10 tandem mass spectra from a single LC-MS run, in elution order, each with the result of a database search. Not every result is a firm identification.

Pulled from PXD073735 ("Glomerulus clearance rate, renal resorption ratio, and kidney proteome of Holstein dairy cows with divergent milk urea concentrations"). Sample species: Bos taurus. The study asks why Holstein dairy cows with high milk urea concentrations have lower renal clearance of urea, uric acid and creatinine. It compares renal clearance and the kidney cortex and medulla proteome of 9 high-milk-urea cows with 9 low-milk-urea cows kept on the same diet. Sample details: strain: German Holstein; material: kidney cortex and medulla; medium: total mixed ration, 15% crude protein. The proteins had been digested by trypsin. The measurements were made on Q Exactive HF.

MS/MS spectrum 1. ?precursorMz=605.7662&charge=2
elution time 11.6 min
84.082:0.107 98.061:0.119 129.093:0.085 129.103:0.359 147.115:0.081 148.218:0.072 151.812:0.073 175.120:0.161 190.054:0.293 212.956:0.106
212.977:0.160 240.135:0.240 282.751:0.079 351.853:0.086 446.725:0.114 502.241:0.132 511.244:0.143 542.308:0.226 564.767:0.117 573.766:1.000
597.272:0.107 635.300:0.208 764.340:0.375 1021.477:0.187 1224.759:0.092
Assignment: [Acetyl]-M[Oxidation]EKEEETTR
Assignment confidence: firm
Molecular formula: C47H79N13O22S; Share of listed intensity explained: 58%; From protein: AHNAK nucleoprotein (AHNAK, A0A3Q1NE82)
Labelled peaks: 175.120: y(1); 635.300: y(5); 764.340: y(6); 446.725: y(7)^2; 1021.477: y(8); 511.244: y(8)^2; 190.054: b(1); 502.241: y(8)-H2O^2; 573.766: prec-CH4SO^2; 84.082: immonium K-NH3

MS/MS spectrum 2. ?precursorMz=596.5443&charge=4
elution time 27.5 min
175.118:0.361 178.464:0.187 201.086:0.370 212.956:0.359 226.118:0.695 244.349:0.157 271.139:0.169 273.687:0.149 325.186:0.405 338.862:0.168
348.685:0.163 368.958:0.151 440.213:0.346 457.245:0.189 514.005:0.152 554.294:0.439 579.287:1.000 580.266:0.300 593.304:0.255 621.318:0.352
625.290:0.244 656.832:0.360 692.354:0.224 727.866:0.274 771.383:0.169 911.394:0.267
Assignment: AAQAETAAQSAAAGPQGQEQDVKR
Assignment confidence: good
Molecular formula: C96H159N33O38; Share of listed intensity explained: 36%
Labelled peaks: 175.118: y(1); 621.318: y(11)^2; 656.832: y(12)^2; 692.354: y(13)^2; 727.866: y(14)^2; 771.383: y(15)^2; 271.139: b(3); 625.290: b(7)-H2O; 226.118: internal AGP

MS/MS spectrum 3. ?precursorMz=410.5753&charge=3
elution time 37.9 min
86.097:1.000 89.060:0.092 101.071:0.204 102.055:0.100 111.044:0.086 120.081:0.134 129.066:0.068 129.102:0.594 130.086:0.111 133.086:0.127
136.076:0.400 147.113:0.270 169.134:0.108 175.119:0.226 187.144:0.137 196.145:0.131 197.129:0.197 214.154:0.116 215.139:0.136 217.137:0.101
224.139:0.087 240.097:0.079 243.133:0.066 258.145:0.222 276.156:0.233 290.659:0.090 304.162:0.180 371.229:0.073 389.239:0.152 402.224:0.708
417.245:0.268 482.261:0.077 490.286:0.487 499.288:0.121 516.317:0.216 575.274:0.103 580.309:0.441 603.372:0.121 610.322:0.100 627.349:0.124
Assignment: KIEQQLTLEK
Assignment confidence: firm
Molecular formula: C54H96N14O18; Share of listed intensity explained: 48%; From protein: Leukocyte elastase inhibitor (SERPINB1, Q1JPB0)
Labelled peaks: 147.113: y(1); 276.156: y(2); 389.239: y(3); 490.286: y(4); 603.372: y(5); 371.229: b(3); 499.288: b(4); 627.349: b(5); 129.102: y(1)-H2O; 130.086: y(1)-NH3; 258.145: y(2)-H2O; 482.261: b(4)-NH3; 610.322: b(5)-NH3; 86.097: immonium L/I; 101.071: immonium Q; 102.055: immonium E

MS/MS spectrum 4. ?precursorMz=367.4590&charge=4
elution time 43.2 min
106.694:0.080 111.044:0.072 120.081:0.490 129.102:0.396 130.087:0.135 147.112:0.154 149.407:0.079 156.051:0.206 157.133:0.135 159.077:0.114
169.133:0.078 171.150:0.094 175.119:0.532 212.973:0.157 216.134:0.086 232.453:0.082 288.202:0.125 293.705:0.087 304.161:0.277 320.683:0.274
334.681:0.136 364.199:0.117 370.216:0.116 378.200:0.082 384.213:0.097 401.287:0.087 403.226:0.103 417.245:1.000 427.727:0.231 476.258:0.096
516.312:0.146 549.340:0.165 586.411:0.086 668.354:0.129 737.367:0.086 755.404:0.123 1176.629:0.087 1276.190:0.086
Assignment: KHGM[Oxidation]VVVSPVLER
Assignment confidence: firm
Molecular formula: C64H111N19O18S; Share of listed intensity explained: 40%; From protein: Beta-ureidopropionase 1 (UPB1, A0A3Q1MFR9)
Labelled peaks: 175.119: y(1); 304.161: y(2); 417.245: y(3); 516.312: y(4); 668.354: b(6); 334.681: b(6)^2; 384.213: b(7)^2; 427.727: b(8)^2; 476.258: b(9)^2

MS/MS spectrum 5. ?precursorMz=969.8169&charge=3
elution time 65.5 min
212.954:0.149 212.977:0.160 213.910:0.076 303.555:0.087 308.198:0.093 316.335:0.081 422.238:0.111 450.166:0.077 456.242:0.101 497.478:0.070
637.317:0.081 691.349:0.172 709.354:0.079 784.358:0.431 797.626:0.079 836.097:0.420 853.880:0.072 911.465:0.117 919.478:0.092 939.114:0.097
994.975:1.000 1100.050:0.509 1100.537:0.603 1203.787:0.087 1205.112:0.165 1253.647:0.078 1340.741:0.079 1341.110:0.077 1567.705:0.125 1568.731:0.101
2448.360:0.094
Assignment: GEGTGPPLPLPPVQPGGEGSGDGGAGDRPGPK
Assignment confidence: tentative
Labelled peaks: 911.465: y(10); 456.242: y(10)^2; 1567.705: y(18); 784.358: y(18)^2; 994.975: y(22)^2; 1100.050: y(24)^2; 1205.112: y(26)^2; 1253.647: y(27)^2; 709.354: b(8); 919.478: b(10); 1340.741: b(14); 691.349: b(8)-H2O; 308.198: internal PPL; 422.238: internal PPVQ

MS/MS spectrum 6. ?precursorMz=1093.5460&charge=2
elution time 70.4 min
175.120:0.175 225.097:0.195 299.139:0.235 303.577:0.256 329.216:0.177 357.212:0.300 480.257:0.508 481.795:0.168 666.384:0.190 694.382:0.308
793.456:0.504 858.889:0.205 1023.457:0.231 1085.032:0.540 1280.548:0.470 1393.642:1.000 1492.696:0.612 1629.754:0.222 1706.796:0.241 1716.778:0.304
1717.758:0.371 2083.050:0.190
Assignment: SVGLISHVLEQNQEGDAAYR
Assignment confidence: good
Molecular formula: C93H148N28O33; Share of listed intensity explained: 78%; From protein: AU RNA binding methylglutaconyl-CoA hydratase (AUH, A0AAA9S6Z7)
Labelled peaks: 175.120: y(1); 480.257: y(4); 1023.457: y(9); 1280.548: y(11); 1393.642: y(12); 1492.696: y(13); 1629.754: y(14); 1716.778: y(15); 858.889: y(15)^2; 357.212: b(4); 694.382: b(7); 793.456: b(8); 329.216: a(4); 1085.032: prec-NH3^2; 225.097: internal SH

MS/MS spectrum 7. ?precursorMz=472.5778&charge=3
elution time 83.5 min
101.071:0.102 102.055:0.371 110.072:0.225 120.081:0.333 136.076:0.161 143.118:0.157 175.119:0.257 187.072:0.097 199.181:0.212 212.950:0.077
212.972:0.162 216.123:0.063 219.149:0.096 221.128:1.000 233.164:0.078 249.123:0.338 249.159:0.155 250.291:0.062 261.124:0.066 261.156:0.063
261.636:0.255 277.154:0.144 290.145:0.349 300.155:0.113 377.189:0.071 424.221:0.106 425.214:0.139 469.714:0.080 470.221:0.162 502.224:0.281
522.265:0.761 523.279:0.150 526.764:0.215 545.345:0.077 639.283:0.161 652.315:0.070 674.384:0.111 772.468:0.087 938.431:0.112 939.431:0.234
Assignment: YIFVELEPYSR
Assignment confidence: firm
Molecular formula: C68H98N14O19; Share of listed intensity explained: 35%; From protein: Mitochondrial import inner membrane translocase subunit Tim21 (TIMM21, Q3SZV6)
Labelled peaks: 175.119: y(1); 425.214: y(3); 522.265: y(4); 261.636: y(4)^2; 277.154: b(2); 424.221: b(3); 249.159: a(2); 102.055: immonium E; 120.081: immonium F; 136.076: immonium Y

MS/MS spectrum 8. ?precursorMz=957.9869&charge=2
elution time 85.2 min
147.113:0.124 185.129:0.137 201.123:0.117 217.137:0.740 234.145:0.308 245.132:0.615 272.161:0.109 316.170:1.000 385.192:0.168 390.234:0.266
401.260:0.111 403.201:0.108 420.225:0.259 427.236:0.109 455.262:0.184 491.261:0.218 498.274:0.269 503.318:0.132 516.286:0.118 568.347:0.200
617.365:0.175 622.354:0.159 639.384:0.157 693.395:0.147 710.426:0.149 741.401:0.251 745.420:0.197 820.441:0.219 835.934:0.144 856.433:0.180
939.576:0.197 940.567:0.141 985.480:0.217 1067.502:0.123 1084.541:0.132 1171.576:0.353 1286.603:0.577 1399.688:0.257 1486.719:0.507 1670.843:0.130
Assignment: MIALSIDSVEDHLAWSK
Assignment confidence: firm
Molecular formula: C85H135N21O27S; Share of listed intensity explained: 69%
Labelled peaks: 147.113: y(1); 234.145: y(2); 420.225: y(3); 491.261: y(4); 741.401: y(6); 856.433: y(7); 985.480: y(8); 1084.541: y(9); 1171.576: y(10); 1286.603: y(11); 1399.688: y(12); 1486.719: y(13); 1670.843: y(15); 245.132: b(2); 316.170: b(3); 516.286: b(5); 403.201: y(3)-NH3; 498.274: b(5)-H2O; 217.137: a(2); 185.129: internal IA; 201.123: internal LS; 272.161: internal ALS

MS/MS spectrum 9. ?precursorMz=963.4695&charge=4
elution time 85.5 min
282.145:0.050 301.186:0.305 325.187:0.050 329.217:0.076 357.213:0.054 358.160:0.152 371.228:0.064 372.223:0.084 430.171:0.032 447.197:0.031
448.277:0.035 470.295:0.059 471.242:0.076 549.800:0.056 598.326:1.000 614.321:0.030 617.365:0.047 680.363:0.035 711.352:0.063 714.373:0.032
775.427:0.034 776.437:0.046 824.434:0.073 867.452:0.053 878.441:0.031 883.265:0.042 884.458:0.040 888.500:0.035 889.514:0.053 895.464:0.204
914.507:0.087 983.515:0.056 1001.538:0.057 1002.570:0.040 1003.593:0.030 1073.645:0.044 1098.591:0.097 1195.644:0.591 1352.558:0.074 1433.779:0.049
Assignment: VSGILFNDEM[Oxidation]DDFSSPNIINQFGVPPSPANFIAPGK
Assignment confidence: good
Molecular formula: C174H260N42O55S; Share of listed intensity explained: 68%; From protein: Glutathione hydrolase (GGT1, G3N2D8)
Labelled peaks: 301.186: y(3); 372.223: y(4); 914.507: y(9); 1001.538: y(10); 1098.591: y(11); 549.800: y(11)^2; 1195.644: y(12); 598.326: y(12)^2; 357.213: b(4); 470.295: b(5); 617.365: b(6); 1352.558: b(12); 329.217: a(4); 282.145: internal PPS; 325.187: internal PNI; 371.228: internal SGIL; 447.197: internal NQFG

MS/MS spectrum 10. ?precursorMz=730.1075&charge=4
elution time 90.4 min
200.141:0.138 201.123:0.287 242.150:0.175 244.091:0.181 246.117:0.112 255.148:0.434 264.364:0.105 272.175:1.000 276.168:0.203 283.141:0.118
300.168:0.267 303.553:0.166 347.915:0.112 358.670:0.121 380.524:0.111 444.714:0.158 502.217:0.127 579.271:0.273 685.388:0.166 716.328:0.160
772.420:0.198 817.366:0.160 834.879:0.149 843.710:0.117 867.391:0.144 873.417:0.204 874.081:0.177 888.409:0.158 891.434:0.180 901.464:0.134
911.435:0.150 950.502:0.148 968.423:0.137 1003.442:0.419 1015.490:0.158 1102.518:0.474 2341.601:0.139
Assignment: WLAEETGVHIIAGAGFYVDATHSSETR
Assignment confidence: good
Molecular formula: C130H193N35O42; Share of listed intensity explained: 57%; From protein: N-acetyltaurine hydrolase (PTER, A6QLJ8)
Labelled peaks: 276.168: y(2); 579.271: y(5); 716.328: y(6); 358.670: y(6)^2; 817.366: y(7); 888.409: y(8); 444.714: y(8)^2; 1003.442: y(9); 502.217: y(9)^2; 1102.518: y(10); 834.879: y(16)^2; 891.434: y(17)^2; 873.417: y(25)^3; 300.168: b(2); 1015.490: b(19)^2; 272.175: a(2); 242.150: internal IAG